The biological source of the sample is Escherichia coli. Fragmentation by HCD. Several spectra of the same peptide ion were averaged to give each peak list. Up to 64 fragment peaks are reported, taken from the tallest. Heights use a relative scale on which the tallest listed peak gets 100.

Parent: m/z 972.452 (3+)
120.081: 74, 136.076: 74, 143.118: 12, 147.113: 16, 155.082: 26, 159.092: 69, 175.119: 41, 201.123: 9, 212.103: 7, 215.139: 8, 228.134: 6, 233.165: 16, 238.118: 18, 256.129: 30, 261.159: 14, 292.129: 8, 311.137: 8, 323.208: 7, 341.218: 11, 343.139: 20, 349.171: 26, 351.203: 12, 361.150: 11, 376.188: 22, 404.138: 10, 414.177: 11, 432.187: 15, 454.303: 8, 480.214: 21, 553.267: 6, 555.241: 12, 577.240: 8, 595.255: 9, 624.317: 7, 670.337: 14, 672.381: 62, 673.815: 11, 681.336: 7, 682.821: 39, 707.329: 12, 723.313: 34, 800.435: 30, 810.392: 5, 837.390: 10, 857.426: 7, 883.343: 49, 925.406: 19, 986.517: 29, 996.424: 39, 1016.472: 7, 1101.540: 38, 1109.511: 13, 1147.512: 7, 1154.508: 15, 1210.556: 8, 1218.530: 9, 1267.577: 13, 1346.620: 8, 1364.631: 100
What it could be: {"SSWAYFLYEYAGIPGTLLC(cam)GWMSDK": 0.99}
Modifications: carbamidomethylation on C19
Molecular formula: C137H191N29O38S2
Monoisotopic mass: 2914.3346 Da
Explained intensity: 67%
Bond coverage: 14 of 24
Source protein: Glycerol-3-phosphate transporter (glpT, P08194)
Protein positions: 291-315
Protein's organism: Escherichia coli
Order taken from the database: S1-W3, F6-E9, Y10-I13, G20-W21, S23-D24
What each peak is: 1364.631 is y12, 120.081 is F immonium, 136.076 is Y immonium, 159.092 is W immonium, 883.343 is y7, 682.821 is y12²⁺, 996.424 is y8, 723.313 is y6, 256.129 is int. PGT, 155.082 is int. PG, 349.171 is y3, 480.214 is y4, 343.139 is b3-H2O, 238.118 is int. PGT-H2O, 233.165 is int. FL-CO, 147.113 is y1, 432.187 is b4, 261.159 is int. FL, 1109.511 is y9, 1267.577 is y11, 361.150 is b3, 673.815 is y12-H2O²⁺, 414.177 is b4-H2O, 837.390 is b7-H2O, 404.138 is int. C(cam)GW, 595.255 is b5, 292.129 is int. YAG, 577.240 is b5-H2O, 1210.556 is y10, 1346.620 is y12-H2O, 311.137 is int. YF, 215.139 is int. TL, 1147.512 is b9, 553.267 is int. FLYE